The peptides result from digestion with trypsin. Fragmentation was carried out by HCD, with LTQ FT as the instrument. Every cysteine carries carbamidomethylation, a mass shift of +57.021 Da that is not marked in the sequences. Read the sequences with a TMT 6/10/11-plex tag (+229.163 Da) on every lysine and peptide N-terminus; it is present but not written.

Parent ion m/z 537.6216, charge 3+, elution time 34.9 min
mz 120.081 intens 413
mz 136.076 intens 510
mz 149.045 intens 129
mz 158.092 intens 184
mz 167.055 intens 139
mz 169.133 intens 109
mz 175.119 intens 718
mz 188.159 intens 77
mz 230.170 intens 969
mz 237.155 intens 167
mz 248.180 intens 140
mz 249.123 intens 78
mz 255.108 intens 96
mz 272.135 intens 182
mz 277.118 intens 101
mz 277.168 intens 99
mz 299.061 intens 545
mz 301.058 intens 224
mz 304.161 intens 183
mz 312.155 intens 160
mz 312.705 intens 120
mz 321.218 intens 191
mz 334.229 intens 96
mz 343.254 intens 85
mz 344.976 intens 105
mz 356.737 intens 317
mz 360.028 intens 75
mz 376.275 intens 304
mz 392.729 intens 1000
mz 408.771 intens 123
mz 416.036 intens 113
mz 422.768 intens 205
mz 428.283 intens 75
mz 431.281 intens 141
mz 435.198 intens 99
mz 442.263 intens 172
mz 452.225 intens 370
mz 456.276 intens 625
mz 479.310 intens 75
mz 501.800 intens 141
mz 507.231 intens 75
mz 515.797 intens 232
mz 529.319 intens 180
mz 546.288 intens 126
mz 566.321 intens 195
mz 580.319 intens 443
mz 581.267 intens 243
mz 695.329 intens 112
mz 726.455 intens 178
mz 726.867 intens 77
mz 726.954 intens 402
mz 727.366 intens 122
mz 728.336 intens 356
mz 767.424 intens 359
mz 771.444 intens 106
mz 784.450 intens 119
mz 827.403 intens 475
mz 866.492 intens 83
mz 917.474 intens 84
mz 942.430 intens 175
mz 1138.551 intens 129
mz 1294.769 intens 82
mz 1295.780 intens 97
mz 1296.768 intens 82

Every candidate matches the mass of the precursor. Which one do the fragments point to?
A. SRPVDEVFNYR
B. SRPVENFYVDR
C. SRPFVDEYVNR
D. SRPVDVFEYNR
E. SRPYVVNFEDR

D, which is SRPVDVFEYNR.

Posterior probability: 99%
Labelled peaks: y1 (175.119) | y3 (452.225) | y4 (581.267) | y5 (728.336) | y6 (827.403) | y7 (942.430) | y9 (1138.551) | b2++ (237.155) | b5 (784.450) | b5++ (392.729) | b6++ (442.263) | b7++ (515.797) | b8++ (580.319) | y1-NH3 (158.092) | y2-NH3 (272.135) | y3-NH3 (435.198) | b2-NH3 (456.276) | b3-NH3++ (277.168) | b5-NH3 (767.424) | b6-NH3 (866.492) | internal FE-CO (249.123) | internal FE (277.118) | internal PVD (312.155) | F immonium (120.081) | Y immonium (136.076) | tag ion (230.170)